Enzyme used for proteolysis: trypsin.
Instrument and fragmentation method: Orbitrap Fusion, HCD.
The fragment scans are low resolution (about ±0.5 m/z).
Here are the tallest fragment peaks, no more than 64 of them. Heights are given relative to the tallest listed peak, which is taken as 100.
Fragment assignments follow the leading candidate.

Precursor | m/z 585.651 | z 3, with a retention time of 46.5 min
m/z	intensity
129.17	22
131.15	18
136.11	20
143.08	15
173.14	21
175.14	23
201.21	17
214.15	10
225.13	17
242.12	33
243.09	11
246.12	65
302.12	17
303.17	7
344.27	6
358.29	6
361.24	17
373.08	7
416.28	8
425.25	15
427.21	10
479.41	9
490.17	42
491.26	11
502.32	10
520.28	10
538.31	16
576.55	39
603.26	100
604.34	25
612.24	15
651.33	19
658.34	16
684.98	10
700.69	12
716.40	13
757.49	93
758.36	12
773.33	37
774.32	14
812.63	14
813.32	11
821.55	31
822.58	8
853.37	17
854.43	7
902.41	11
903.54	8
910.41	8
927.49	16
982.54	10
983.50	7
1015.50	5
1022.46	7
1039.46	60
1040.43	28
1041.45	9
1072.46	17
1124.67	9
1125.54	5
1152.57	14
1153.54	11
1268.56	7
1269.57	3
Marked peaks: -
Best candidate: unknown